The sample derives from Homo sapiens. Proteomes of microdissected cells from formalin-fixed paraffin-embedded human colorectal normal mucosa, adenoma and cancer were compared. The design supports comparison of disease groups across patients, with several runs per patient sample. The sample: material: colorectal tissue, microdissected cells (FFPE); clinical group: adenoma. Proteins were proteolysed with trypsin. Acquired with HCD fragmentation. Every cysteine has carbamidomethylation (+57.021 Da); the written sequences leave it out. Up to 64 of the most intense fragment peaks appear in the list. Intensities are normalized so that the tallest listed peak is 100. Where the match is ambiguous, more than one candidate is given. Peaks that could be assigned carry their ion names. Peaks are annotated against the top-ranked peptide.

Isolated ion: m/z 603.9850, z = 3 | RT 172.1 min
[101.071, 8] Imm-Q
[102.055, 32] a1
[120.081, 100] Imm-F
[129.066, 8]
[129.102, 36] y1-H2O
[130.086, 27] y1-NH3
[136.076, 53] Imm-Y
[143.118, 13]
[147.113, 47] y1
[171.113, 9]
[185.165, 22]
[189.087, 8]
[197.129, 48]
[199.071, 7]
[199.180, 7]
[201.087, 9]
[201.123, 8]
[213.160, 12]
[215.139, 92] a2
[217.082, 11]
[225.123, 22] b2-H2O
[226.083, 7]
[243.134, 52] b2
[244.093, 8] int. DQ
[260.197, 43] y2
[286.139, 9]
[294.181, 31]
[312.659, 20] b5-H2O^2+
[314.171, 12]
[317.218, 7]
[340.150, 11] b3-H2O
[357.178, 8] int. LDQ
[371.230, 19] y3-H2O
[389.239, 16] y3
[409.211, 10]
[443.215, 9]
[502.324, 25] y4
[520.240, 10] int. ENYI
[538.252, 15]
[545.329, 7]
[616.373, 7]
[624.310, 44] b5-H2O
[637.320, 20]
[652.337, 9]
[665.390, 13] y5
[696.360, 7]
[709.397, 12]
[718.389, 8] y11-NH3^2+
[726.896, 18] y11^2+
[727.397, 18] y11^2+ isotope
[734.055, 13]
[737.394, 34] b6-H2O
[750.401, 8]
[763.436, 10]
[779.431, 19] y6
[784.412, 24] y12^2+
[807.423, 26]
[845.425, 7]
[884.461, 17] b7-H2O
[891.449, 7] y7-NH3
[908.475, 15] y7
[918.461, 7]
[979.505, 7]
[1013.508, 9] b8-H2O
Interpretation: ELDQRLFENYIELK
Certainty: secure
Runners-up: nothing close
Mods: none; Calculated mass: 1808.9309 Da; Share of listed intensity explained: 68%; Cleavages seen: 9 of 13; Source protein: Exocyst complex component 2 (EXOC2, Q96KP1); Organism: Homo sapiens